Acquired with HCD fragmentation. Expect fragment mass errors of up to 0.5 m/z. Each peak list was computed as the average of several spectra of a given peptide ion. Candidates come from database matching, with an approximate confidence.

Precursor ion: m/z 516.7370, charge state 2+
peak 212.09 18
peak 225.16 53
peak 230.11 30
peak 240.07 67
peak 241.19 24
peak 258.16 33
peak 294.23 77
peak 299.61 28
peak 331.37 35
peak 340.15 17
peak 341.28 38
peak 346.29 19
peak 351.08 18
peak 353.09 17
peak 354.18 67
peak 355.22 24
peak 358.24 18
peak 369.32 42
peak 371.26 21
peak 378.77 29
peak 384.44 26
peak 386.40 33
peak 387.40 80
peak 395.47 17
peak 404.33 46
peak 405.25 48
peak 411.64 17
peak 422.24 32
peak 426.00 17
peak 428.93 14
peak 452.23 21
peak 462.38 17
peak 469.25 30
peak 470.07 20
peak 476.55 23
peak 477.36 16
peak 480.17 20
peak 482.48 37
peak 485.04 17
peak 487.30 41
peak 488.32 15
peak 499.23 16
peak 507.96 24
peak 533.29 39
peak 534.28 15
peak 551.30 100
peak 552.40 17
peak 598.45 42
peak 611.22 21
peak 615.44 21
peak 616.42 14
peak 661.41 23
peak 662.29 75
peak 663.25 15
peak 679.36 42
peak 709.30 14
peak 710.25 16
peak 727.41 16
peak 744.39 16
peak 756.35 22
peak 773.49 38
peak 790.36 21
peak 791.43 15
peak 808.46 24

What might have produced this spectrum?
#1 Q[-17.0265]LEQEQM[+15.9949]K	0.98

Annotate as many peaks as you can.
* 294.23 = y2 +M[+15.9949]K
* 422.24 = y3 +Q
* 551.30 = y4 +E
* 679.36 = y5 +Q
* 808.46 = y6 +E
* 225.16 = b2 +Q[-17.0265]L
* 354.18 = b3 +E
* 611.22 = b5 +QE
* 790.36 = y6-18
* 507.96 = precursor-18^2+
* 552.40 = y4 13C

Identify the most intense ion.
The signal at m/z 551.30 is annotated y4: the last 4 residues (EQMK), charge 1+.